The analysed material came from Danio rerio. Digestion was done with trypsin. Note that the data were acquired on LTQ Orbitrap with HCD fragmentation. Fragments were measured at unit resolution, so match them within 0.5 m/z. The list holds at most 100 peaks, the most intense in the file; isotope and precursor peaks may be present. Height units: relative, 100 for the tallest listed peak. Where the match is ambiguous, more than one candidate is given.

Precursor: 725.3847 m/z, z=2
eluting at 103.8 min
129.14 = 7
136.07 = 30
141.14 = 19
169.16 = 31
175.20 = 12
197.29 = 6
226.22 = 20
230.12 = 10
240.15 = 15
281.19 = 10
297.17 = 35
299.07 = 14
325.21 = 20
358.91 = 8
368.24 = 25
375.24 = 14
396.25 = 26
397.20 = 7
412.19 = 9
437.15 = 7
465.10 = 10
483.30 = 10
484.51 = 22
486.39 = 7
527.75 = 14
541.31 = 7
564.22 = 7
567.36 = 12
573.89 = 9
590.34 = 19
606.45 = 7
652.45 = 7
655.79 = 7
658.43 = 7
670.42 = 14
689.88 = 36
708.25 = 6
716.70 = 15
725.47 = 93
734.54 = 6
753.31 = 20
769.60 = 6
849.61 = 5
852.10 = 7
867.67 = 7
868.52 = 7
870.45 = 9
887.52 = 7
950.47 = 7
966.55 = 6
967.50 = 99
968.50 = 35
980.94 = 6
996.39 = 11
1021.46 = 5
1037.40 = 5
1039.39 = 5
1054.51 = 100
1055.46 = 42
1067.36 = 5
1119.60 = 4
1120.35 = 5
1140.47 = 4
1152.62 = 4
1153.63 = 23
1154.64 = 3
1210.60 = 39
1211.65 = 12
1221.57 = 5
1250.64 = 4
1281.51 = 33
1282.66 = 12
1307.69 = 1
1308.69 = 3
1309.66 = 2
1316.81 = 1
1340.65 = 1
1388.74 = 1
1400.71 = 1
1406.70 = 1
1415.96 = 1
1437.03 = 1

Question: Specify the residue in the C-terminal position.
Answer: R = arginine.

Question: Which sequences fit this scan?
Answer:
#1 APAGVSPTVMNLHR [0.99]

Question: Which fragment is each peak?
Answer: y1 (175.20), y5 (670.42), y6 (769.60), y7 (870.45), y8 (967.50), y8(2+) (484.51), y9 (1054.51), y9(2+) (527.75), y10 (1153.63), y11 (1210.60), y12 (1281.51), y13(2+) (689.88), b2 (169.16), b3 (240.15), b4 (297.17), b5 (396.25), b6 (483.30), y5-H2O (652.45), y8-NH3 (950.47), a2 (141.14), a5 (368.24), precursor-H2O(2+) (716.70), b5 iso1 (397.20), y8 iso1 (968.50), y9 iso1 (1055.46), y10 iso1 (1154.64), y11 iso1 (1211.65), y12 iso1 (1282.66)